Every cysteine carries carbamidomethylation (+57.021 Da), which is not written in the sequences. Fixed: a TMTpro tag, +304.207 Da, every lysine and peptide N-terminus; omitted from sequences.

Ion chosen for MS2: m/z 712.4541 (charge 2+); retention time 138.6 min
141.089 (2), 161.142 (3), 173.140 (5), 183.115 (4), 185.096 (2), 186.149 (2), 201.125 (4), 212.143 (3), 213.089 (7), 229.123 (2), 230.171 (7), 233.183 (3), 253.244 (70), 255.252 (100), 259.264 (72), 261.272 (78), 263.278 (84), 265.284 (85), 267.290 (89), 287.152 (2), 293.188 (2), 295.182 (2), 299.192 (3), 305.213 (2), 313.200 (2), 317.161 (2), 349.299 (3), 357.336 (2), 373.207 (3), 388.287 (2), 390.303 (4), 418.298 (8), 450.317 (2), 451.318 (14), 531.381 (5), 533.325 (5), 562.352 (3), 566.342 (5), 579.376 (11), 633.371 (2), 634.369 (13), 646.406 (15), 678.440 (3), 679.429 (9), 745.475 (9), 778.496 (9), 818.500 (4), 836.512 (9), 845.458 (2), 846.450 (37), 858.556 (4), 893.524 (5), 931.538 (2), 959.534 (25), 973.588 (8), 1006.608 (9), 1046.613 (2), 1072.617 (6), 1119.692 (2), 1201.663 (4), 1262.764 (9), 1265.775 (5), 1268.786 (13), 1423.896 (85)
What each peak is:
451.318 y_1 +K
566.342 y_2 +D
679.429 y_3 +L
778.496 y_4 +V
893.524 y_5 +D
1006.608 y_6 +L
418.298 b_1 +I
531.381 b_2 +L
646.406 b_3 +D
745.475 b_4 +V
858.556 b_5 +L
973.588 b_6 +D
390.303 a_1
1423.896 precursor
305.213 tag ion
Leading candidate: ILDVLDK (prob. 85%)
PTMs: only the fixed ones
Chemical formula: C53[13C]14H116N10[15N]4O18
Calculated mass: 1422.8943 Da
Termini: one end was not made by the enzyme
Stretches of unproven order: none

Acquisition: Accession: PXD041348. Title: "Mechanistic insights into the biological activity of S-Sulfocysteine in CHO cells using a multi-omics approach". Sampled organism(s): Cricetulus griseus. Conditions of this sample: run type: fraction series; strain: CHO-K1 GS; material: cells; extract: tryptic peptides, high pH reversed-phase fraction; fraction: fraction 3. Protease used: trypsin. Recorded on timsTOF Pro.